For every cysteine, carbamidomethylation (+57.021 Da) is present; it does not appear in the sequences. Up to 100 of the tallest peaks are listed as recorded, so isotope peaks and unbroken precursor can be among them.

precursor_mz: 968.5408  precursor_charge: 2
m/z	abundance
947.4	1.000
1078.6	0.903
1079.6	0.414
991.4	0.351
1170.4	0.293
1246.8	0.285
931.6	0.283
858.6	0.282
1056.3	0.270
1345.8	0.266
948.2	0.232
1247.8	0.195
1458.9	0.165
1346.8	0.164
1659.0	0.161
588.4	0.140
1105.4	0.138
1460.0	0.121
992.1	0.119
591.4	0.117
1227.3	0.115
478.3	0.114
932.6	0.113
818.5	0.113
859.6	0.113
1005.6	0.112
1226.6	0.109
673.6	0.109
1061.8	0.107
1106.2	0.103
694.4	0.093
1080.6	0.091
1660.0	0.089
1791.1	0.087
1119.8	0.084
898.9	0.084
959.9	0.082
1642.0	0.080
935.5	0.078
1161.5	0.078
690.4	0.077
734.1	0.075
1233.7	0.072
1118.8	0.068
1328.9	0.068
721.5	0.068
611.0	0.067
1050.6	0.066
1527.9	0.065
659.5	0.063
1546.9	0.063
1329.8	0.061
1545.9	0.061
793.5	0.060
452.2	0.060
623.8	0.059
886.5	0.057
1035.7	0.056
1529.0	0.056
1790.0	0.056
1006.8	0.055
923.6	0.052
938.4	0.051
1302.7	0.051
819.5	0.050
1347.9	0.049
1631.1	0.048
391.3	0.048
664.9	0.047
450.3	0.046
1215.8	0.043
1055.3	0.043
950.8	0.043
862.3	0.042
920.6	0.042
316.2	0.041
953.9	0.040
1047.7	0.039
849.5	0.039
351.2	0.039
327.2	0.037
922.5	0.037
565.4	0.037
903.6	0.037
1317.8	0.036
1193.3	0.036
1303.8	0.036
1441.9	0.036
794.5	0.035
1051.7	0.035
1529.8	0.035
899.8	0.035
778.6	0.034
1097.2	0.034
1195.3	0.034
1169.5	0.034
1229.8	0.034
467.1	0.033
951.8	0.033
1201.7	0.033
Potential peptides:
#1 [Carbamyl]-GIIGYRDIFPAVLSLMK (prob. 80%)
#2 something unlisted (prob. 20%)
Observed mass: 1935.067 Da
Assignments:
327.2  b3
391.3  y3
478.3  y4
588.4  b10++
591.4  y5
673.6  b12++ or y6-NH3
690.4  y6
818.5  b7
819.5  b7 isotope
858.6  y8
859.6  y8 isotope
903.6  a8
931.6  b8
932.6  b8 isotope
959.9  precursor-H2O++
1005.6  y9
1006.8  y9 isotope
1050.6  a9
1078.6  b9
1079.6  b9 isotope
1118.8  y10
1215.8  y11-H2O
1233.7  y11
1246.8  b11
1247.8  b11 isotope
1345.8  b12
1346.8  b12 isotope
1441.9  b13-NH3
1458.9  b13
1460.0  b13 isotope
1527.9  b14-H2O
1545.9  b14
1546.9  b14 isotope
1642.0  b15-NH3
1659.0  b15
1660.0  b15 isotope
1790.0  b16

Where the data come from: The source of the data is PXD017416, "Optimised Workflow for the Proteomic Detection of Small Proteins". Species: Bacillus subtilis subsp. subtilis str. 168. The sample: strain: 168 trp+; material: cells; extract: Lys-C digest; method: LTQ Orbitrap Elite, CID. Spectra were acquired by CID fragmentation. Fragments were measured at unit resolution, so match them within 0.5 m/z.